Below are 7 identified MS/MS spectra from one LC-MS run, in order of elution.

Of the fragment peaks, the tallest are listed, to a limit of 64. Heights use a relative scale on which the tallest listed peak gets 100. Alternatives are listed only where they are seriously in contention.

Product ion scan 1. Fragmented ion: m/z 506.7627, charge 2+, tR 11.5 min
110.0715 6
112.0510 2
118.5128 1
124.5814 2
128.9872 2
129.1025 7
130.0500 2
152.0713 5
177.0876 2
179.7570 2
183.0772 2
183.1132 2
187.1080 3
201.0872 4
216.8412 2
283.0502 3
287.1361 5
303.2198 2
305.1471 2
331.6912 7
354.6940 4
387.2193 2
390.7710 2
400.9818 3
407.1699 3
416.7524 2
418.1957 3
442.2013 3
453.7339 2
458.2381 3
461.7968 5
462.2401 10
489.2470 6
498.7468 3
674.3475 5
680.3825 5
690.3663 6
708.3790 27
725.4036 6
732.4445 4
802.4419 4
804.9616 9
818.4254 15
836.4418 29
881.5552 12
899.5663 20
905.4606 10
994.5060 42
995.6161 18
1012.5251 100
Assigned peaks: y2 177.0876; y3 305.1471; y4 442.2013; b2 201.0872; b4 458.2381; b6 708.3790; b6++ 354.6940; b7 836.4418; b8++ 462.2401; y3-H2O 287.1361; b2-H2O 183.0772; b6-H2O 690.3663; b7-H2O 818.4254; b8-H2O 905.4606; a6 680.3825; p 1012.5251; immonium H 110.0715
Possible peptides: {"EATRLHQSA": "high, 99%"}
Monoisotopic mass: 1011.5098 Da

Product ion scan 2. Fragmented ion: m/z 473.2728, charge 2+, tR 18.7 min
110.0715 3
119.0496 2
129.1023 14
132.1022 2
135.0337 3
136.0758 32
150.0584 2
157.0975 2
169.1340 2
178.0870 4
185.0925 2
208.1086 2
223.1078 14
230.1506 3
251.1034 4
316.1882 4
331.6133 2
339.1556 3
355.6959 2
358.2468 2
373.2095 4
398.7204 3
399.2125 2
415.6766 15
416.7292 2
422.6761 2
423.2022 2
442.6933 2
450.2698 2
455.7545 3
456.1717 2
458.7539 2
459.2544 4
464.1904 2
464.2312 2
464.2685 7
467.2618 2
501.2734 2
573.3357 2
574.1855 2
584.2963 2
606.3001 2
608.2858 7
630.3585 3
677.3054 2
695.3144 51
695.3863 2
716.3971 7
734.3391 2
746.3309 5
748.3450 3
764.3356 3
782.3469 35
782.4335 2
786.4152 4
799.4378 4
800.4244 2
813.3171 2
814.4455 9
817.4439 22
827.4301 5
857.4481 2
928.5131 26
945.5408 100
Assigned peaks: y1 132.1022; y3 316.1882; y4 373.2095; y5 501.2734; y7 716.3971; y8 817.4439; b2 230.1506; b3 358.2468; b5 573.3357; b6 630.3585; b8 814.4455; y8-H2O 799.4378; y8-NH3 800.4244; b7-NH3++ 355.6959; b8-H2O++ 398.7204; b8-NH3++ 399.2125; p-H2O++ 464.2685; p 945.5408
Possible peptides: {"KTKSQGPSL": "high, 99%"}
Monoisotopic mass: 944.5291 Da

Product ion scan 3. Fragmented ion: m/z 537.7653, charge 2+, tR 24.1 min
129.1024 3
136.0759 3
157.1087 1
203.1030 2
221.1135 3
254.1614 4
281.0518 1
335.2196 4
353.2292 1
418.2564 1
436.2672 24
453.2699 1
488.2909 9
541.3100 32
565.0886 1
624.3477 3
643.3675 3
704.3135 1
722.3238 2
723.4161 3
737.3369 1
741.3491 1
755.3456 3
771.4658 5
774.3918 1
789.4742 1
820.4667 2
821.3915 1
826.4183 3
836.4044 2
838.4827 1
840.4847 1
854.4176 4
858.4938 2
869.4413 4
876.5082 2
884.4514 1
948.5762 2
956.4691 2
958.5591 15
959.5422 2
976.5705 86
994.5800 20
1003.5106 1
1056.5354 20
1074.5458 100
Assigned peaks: y2 221.1135; b6 755.3456; b7 854.4176; y2-H2O 203.1030; b6-H2O 737.3369; b7-H2O 836.4044; a7 826.4183; immonium Y 136.0759
Possible peptides: {"YPQHQTVTT": "fairly high, 90%"}
Monoisotopic mass: 1073.5142 Da

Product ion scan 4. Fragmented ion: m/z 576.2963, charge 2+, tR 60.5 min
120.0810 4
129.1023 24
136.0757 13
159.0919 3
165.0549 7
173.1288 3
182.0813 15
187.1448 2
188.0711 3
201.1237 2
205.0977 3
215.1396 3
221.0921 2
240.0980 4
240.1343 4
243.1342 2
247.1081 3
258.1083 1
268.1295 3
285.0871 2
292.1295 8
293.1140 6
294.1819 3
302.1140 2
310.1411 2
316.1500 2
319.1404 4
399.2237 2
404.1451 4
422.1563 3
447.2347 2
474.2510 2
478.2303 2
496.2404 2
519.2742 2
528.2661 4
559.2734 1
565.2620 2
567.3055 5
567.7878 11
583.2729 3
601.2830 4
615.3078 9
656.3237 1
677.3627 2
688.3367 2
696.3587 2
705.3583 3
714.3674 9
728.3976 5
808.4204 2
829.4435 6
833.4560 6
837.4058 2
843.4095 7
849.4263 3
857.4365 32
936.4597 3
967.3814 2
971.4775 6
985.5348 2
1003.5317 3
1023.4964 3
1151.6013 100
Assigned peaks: y1 205.0977; y2 319.1404; y3 447.2347; y7 936.4597; y8 1023.4964; b4 478.2303; b6 705.3583; b7 833.4560; b8++ 474.2510; y2-NH3 302.1140; b6-NH3 688.3367; a6 677.3627; p-NH3++ 567.7878; immonium F 120.0810; immonium W 159.0919
Possible peptides: {"KSFDNIKNW": "fairly high, 90%"}
Monoisotopic mass: 1150.5771 Da

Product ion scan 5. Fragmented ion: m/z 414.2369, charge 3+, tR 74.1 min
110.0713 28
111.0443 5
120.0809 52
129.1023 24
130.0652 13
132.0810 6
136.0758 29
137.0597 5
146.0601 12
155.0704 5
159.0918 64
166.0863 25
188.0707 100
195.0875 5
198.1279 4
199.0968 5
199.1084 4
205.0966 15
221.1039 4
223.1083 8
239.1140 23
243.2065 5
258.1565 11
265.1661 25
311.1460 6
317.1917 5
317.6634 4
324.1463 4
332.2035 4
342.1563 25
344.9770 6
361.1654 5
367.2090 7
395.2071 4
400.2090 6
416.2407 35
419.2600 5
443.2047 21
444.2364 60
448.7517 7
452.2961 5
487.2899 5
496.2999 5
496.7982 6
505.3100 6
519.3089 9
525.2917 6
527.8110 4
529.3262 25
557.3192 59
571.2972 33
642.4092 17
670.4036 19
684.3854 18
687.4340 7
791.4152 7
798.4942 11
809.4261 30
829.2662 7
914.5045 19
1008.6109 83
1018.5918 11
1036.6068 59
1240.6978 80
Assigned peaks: y1 205.0966; y2 342.1563; y3 443.2047; y4 571.2972; y5 684.3854; b2 258.1565; b3 444.2364; b4 557.3192; b5 670.4036; b6 798.4942; b8 1036.6068; y2-H2O 324.1463; b8-H2O 1018.5918; a3 416.2407; a4 529.3262; a5 642.4092; a8 1008.6109; p 1240.6978; KTH internal 367.2090; immonium H 110.0713; immonium W 159.0918
Possible peptides: {"RTWLLKTHW": "high, 99%"}
Monoisotopic mass: 1239.6877 Da

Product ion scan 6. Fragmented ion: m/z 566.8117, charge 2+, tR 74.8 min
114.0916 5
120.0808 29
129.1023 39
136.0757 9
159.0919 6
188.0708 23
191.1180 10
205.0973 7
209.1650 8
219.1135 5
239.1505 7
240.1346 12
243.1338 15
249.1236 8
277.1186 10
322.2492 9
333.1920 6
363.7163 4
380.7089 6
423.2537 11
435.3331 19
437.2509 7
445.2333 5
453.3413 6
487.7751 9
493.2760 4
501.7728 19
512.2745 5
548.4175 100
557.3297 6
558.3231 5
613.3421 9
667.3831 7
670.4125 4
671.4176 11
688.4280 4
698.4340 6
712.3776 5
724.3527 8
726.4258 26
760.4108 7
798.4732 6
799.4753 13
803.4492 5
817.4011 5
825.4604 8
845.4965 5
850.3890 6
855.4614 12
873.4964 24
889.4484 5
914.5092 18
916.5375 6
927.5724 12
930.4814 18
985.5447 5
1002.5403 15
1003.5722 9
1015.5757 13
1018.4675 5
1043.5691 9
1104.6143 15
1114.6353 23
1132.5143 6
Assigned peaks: y8 914.5092; y9 985.5447; y9++ 493.2760; b2 219.1135; b7 817.4011; b8 930.4814; b9 1043.5691; a2 191.1180; a9 1015.5757; immonium F 120.0808
Possible peptides: {"FAFEGHKLIA": "fairly high, 90%"}
Monoisotopic mass: 1131.6077 Da

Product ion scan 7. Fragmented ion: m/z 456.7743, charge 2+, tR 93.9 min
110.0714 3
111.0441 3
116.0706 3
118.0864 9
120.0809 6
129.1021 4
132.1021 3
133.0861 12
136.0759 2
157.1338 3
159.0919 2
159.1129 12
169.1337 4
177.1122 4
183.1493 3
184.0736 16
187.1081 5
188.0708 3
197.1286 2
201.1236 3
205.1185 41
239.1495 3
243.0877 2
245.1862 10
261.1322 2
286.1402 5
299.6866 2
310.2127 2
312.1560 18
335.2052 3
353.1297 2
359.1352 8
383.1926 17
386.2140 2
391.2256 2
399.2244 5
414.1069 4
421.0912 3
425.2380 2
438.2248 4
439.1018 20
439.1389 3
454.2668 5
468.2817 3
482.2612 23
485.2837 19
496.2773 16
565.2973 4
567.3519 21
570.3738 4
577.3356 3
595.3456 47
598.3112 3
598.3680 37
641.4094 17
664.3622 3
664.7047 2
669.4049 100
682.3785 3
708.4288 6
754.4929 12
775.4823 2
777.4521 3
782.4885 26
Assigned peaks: y1 118.0864; y2 205.1185; b3 310.2127; b4 425.2380; b5 496.2773; b6 595.3456; b7 708.4288; y2-H2O 187.1081; b6-H2O 577.3356; b8-H2O 777.4521; a2 183.1493; a5 468.2817; a6 567.3519; VDA internal 286.1402; PVD internal 312.1560; PVDA internal 383.1926; DAVI internal 399.2244; PVDAV internal 482.2612
Possible peptides: {"LPVDAVISV": "high, 99%"}
Monoisotopic mass: 911.5328 Da

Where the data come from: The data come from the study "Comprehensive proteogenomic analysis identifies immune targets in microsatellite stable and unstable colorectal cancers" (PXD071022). Organism of origin: Homo sapiens. Recorded for this sample: material: primary tumor tissue (colon); clinical group: colorectal adenocarcinoma; extract: HLA class I peptides (W6/32 immunoprecipitation). The peptides were not produced by a protease digestion step. MS/MS acquired on Orbitrap Ascend.